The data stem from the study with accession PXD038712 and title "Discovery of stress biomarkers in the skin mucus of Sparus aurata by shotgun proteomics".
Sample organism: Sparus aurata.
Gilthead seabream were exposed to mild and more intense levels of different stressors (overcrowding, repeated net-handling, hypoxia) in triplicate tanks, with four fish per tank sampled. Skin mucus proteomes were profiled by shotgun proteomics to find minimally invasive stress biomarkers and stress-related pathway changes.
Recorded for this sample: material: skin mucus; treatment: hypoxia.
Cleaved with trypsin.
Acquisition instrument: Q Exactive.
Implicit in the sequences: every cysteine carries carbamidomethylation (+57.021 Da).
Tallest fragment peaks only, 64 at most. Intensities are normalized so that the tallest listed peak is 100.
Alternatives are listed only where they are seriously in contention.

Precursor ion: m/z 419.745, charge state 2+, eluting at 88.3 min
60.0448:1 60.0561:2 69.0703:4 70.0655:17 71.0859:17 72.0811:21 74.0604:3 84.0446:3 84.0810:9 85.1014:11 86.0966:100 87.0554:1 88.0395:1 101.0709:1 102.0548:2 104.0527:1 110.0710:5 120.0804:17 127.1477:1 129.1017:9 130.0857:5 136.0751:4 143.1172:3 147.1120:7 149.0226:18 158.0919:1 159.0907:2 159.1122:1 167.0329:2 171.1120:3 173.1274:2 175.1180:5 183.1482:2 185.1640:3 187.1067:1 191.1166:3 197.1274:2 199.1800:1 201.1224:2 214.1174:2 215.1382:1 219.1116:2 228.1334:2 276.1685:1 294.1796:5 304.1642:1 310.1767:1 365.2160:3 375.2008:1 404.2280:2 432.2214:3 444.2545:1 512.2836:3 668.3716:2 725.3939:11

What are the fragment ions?
m/z 147.1120: y1
m/z 294.1796: y2
m/z 365.2160: y3
m/z 512.2836: y4
m/z 668.3716: y6
m/z 725.3939: y7
m/z 171.1120: b2
m/z 228.1334: b3
m/z 129.1017: y1-H2O
m/z 130.0857: y1-NH3
m/z 276.1685: y2-H2O
m/z 143.1172: a2
m/z 191.1166: int. FA-CO
m/z 214.1174: int. GGV
m/z 219.1116: int. FA
m/z 304.1642: int. GVF
m/z 375.2008: int. GVFA
m/z 72.0811: V immonium
m/z 84.0810: K-NH3 immonium
m/z 86.0966: L/I immonium
m/z 120.0804: F immonium

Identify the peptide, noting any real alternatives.
- IGGVFAFK (99%)

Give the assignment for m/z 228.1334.
You are looking at b3 at m/z 228.1334, which corresponds to the first 3 residues (IGG), charge 1+.

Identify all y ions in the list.
y1, y2, y3, y4, y6 and y7.

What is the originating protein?
Podocan (PODN, A0A671UXV2), residues 36 to 43 (other genes whose proteins hold it: 1).

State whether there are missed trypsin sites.
No missed sites.